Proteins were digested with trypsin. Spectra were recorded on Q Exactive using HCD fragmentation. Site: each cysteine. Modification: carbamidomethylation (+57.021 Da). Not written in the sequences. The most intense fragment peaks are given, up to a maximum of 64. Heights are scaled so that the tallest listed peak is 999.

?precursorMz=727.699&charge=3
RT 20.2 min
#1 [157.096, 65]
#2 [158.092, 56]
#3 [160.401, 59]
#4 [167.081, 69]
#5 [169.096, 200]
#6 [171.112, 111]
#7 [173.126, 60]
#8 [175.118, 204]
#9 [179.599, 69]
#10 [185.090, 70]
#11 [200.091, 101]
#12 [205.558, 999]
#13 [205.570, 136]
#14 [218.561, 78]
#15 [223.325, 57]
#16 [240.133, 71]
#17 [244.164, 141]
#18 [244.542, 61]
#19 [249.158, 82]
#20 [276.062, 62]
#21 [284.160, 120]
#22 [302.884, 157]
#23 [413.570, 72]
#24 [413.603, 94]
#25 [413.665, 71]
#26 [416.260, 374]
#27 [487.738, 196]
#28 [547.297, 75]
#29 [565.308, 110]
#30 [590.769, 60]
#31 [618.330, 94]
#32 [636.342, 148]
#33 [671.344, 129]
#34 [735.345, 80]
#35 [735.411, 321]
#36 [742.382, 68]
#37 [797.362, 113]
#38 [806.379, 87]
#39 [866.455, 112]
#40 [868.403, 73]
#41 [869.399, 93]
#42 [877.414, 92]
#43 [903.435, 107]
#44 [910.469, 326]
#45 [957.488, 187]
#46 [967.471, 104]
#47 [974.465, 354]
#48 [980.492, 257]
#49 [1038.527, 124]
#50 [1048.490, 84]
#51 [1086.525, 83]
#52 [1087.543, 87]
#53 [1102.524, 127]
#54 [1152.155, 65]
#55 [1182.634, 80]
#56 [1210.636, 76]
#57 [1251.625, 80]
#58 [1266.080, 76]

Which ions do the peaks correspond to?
{"y1 +R": 175.118, "y4 +AAV": 416.260, "y7 +GM(ox)N(deam)": 735.345, "y8 +A": 806.379, "y9 +A": 877.414, "y10 +P": 974.465, "y10^2": 487.738, "y12 +GA": 1102.524, "b6": 565.308, "b7 +A": 636.342, "b8 +V": 735.411, "b9 +M": 866.455, "b10 +N": 980.492, "y1-17": 158.092, "y7-64": 671.344, "y8-64": 742.382, "y10-64": 910.469, "y12-64": 1038.527, "b6-18": 547.297, "b7-18": 618.330, "int. APA": 240.133}

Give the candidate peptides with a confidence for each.
GGLHTVAVMNVGAPAAGM(ox)N(deam)AAVR (98%)

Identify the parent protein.
ATP-dependent 6-phosphofructokinase, muscle type (Pfkm, P47857), residues 398 to 420.